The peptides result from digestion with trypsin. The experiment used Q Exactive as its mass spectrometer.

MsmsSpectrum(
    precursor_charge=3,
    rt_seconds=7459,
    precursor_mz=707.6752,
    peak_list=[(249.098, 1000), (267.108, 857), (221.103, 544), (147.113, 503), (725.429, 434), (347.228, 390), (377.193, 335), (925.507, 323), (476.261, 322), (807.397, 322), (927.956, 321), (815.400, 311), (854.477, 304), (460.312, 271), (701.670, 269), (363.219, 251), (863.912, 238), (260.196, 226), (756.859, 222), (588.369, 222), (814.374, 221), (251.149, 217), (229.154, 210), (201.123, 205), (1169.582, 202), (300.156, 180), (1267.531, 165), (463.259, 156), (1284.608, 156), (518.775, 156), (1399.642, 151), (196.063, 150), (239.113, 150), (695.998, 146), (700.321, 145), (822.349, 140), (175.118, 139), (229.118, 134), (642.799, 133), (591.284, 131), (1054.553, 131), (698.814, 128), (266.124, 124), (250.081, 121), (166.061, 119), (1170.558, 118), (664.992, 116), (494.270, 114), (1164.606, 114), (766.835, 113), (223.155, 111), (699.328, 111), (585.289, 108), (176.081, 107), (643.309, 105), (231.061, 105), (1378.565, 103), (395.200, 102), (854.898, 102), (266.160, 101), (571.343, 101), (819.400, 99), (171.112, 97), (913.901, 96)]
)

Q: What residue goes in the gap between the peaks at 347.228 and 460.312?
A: The residue mass of leucine or isoleucine (L/I) is 113.084, which matches the gap of 113.084.

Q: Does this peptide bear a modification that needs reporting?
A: Negative.

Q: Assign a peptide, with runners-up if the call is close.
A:
  EHKVDLDDDEAEHQLSLK, probability 0.99

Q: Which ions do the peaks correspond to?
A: 147.11 = y1, 201.12 = int LS, 229.12 = int DL, 231.06 = int DD, 239.11 = a2, 249.10 = b2-H2O, 260.20 = y2, 266.12 = int HQ, 266.16 = int HK, 267.11 = b2, 347.23 = y3, 363.22 = y6^2+, 377.19 = b3-H2O, 395.20 = b3, 460.31 = y4, 463.26 = y8^2+, 476.26 = b4-H2O, 494.27 = b4, 518.78 = y9-H2O^2+, 571.34 = y5-NH3, 585.29 = y10^2+, 588.37 = y5, 591.28 = b5-H2O, 642.80 = y11^2+, 700.32 = y12^2+, 701.67 = p-H2O^3+, 725.43 = y6, 756.86 = y13^2+, 814.37 = y14^2+, 819.40 = b7-H2O, 822.35 = b14-H2O^2+, 854.48 = y7, 854.90 = y15-H2O^2+, 863.91 = y15^2+, 925.51 = y8, 927.96 = y16^2+, 1054.55 = y9, 1169.58 = y10, 1267.53 = b11, 1284.61 = y11, 1378.57 = b12-H2O, 1399.64 = y12

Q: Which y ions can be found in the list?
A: y1, y2, y3, y4, y5, y6, y7, y8, y9, y10, y11, y12, y13, y14, y15 and y16.

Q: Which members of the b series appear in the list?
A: b2, b3, b4 and b11.

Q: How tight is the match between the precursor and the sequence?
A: By calculation the m/z is 707.6747, which means an error of +0.7 ppm.

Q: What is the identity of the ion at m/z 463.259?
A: m/z 463.259: y8^2+, the last 8 residues (AEHQLSLK), charge 2+.